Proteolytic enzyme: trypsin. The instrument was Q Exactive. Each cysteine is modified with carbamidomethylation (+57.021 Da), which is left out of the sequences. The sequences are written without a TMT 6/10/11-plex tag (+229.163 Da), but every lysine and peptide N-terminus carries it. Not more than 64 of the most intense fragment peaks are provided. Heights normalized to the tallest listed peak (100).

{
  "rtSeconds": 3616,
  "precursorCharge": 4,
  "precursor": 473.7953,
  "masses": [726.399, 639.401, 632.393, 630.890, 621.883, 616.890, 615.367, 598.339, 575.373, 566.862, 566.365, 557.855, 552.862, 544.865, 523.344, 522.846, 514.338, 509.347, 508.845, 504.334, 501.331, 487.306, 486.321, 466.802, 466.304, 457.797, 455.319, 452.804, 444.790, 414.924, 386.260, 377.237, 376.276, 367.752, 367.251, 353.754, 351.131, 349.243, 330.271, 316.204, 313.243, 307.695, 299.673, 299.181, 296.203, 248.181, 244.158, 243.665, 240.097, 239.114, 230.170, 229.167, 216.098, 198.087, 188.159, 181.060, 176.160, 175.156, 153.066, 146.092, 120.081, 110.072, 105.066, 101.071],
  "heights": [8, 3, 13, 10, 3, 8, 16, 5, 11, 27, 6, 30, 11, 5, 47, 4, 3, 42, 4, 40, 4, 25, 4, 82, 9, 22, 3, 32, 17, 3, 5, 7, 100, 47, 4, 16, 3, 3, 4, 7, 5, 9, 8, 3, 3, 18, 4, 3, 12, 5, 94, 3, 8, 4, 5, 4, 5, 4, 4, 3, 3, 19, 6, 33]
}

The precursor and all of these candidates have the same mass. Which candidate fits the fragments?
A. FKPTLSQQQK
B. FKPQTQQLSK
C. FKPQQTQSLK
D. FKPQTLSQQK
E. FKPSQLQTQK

A
Count of matched b and y ions: 9 for A, 3 for B, 3 for C, 6 for D and 4 for E.

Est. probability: 99%
Interpreted peaks: 101.071 [immonium Q] | 120.081 [immonium F] | 198.087 [SQ-H2O internal] | 216.098 [SQ internal] | 230.170 [cleaved tag] | 244.158 [y2-NH3^2] | 349.243 [a1] | 367.752 [b2^2] | 376.276 [y1] | 377.237 [b1] | 455.319 [KP internal] | 457.797 [b4-H2O^2] | 466.802 [b4^2] | 486.321 [y2-H2O] | 487.306 [y2-NH3] | 504.334 [y2] | 514.338 [b5-H2O^2] | 523.344 [b5^2] | 557.855 [b6-H2O^2] | 566.862 [b6^2] | 615.367 [y3-NH3] | 621.883 [b7-H2O^2] | 630.890 [b7^2] | 632.393 [y3]